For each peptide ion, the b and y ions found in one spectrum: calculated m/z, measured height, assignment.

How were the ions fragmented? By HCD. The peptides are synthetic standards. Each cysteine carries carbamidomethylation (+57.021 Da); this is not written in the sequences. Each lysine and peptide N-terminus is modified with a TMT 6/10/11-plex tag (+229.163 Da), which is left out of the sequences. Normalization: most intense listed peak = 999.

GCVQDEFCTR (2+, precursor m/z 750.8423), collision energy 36
175.119 340 <y1>
276.167 130 <y2>
287.192 110 <b1>
447.222 250 <b2>
546.291 250 <b3>
583.266 360 <y4>
674.349 260 <b4>
712.308 989 <y5>
789.376 999 <b5>
827.335 100 <y6>
918.419 639 <b6>
955.394 160 <y7>
1054.462 140 <y8>
1065.487 280 <b7>
1214.493 90 <y9>
1225.518 80 <b8>
1326.566 180 <b9>

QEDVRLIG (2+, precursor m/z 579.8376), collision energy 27
189.123 20 <y2>
358.229 30 <b1>
429.238 110 <b5^2>
458.309 10 <y4>
485.780 60 <b6^2>
487.271 30 <b2>
542.322 170 <b7^2>
557.377 889 <y5>
602.298 999 <b3>
672.404 20 <y6>
701.367 10 <b4>
801.446 20 <y7>

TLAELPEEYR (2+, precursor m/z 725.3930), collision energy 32
175.119 490 <y1>
331.218 410 <b1>
338.182 999 <y2>
444.302 270 <b2>
467.225 290 <y3>
468.227 20 <y7^2>
515.339 270 <b3>
596.267 20 <y4>
644.382 959 <b4>
693.320 240 <y5>
757.466 949 <b5>
806.404 390 <y6>
854.518 20 <b6>
935.447 180 <y7>
983.561 240 <b7>
1006.484 320 <y8>
1112.604 380 <b8>
1119.568 390 <y9>
1275.667 130 <b9>